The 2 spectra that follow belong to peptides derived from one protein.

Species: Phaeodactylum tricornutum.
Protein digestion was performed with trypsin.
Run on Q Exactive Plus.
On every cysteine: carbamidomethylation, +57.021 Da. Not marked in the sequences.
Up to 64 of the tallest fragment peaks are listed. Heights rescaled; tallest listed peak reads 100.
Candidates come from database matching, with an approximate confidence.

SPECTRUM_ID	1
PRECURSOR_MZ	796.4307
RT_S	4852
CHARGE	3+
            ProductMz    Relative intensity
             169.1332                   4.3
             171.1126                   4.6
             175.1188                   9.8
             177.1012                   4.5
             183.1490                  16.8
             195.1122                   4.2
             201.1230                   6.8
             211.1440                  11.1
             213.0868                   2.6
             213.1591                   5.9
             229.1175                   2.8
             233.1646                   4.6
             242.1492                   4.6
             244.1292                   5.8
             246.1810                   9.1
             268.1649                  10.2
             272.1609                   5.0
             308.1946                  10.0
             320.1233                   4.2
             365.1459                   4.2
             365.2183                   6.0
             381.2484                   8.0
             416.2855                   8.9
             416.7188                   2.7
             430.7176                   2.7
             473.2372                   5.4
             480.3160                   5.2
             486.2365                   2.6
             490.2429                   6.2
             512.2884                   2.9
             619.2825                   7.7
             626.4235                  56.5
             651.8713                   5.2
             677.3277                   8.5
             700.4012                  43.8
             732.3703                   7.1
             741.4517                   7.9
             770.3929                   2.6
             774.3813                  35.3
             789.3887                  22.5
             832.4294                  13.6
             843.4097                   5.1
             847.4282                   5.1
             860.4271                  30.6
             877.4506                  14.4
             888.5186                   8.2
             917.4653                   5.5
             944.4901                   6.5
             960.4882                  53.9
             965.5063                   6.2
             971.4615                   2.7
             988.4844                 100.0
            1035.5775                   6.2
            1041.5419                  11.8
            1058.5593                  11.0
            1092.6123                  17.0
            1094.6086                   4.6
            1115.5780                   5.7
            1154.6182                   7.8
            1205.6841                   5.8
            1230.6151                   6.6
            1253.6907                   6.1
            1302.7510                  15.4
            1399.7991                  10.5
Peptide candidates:
- AFRDELGAQPPLGFFDPLGLVK [near certain]
Peak assignments: int(LG) at 171.1126 | int(PL-CO) at 183.1490 | int(PP) at 195.1122 | int(PL) at 211.1440 | int(DP) at 213.0868 | int(LV) at 213.1591 | int(LGA) at 242.1492 | y2 at 246.1810 | int(PLG) at 268.1649 | int(PPL) at 308.1946 | int(PPLG) at 365.2183 | int(PLGL) at 381.2484 | y4 at 416.2855 | b8++ at 430.7176 | int(FDPL) at 473.2372 | int(PLGLV) at 480.3160 | b9-NH3++ at 486.2365 | b4 at 490.2429 | int(PPLGF) at 512.2884 | b5 at 619.2825 | y6 at 626.4235 | y12++ at 651.8713 | int(PLGFFD) at 677.3277 | y13++ at 700.4012 | b6 at 732.3703 | y7 at 741.4517 | b7 at 789.3887 | a8 at 832.4294 | b8-NH3 at 843.4097 | b8 at 860.4271 | y8 at 888.5186 | a9 at 960.4882 | b9-NH3 at 971.4615 | b9 at 988.4844 | y9 at 1035.5775 | y10 at 1092.6123 | y11 at 1205.6841 | y12 at 1302.7510 | y13 at 1399.7991

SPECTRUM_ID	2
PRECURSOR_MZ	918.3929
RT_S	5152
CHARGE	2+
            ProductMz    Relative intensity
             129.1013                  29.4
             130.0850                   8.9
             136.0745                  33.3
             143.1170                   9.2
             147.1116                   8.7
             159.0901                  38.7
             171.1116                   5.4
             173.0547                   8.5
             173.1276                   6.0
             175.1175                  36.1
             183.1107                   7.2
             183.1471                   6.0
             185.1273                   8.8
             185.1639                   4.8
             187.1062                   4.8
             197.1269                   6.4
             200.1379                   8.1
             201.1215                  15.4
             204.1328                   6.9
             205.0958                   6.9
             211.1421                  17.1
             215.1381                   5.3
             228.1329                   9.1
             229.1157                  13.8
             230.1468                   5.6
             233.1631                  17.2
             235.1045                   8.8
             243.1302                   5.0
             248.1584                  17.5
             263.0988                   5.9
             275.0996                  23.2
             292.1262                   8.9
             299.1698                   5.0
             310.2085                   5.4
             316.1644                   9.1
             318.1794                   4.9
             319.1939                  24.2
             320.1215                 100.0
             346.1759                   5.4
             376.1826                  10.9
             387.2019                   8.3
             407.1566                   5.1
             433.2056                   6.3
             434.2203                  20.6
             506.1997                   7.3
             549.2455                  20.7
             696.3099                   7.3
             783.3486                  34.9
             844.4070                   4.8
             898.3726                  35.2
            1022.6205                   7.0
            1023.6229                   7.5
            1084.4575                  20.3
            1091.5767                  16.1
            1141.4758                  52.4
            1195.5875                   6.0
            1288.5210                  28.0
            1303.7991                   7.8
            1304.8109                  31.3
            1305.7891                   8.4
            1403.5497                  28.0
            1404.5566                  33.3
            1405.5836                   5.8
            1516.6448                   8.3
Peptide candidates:
- N(+0.98)GFIDFGWDSFDDATK [near certain]
Peak assignments: y1-H2O at 129.1013 | y1-NH3 at 130.0850 | y1 at 147.1116 | imm W at 159.0901 | b2 at 173.0547 | int(ID-CO) at 201.1215 | int(GF) at 205.0958 | int(ID) at 229.1157 | y2-H2O at 230.1468 | int(SF) at 235.1045 | y2 at 248.1584 | int(DF) at 263.0988 | a3 at 292.1262 | int(GFI) at 318.1794 | y3 at 319.1939 | b3 at 320.1215 | int(FID) at 376.1826 | b4 at 433.2056 | y4 at 434.2203 | int(DFGW) at 506.1997 | y5 at 549.2455 | y6 at 696.3099 | y7 at 783.3486 | y8 at 898.3726 | y9 at 1084.4575 | y10 at 1141.4758 | y11 at 1288.5210 | y12 at 1403.5497 | y12 iso1 at 1404.5566 | y13 at 1516.6448

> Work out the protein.
Protein fucoxanthin chlorophyll a/c protein (PTTT1_LOCUS50574, A0A8J9X892).

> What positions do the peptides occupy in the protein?
AFRDELGAQPPLGFFDPLGLVK (33-54), NGFIDFGWDSFDDATK (150-165).

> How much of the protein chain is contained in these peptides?
The covered part amounts to 38 of 200 residues (19%).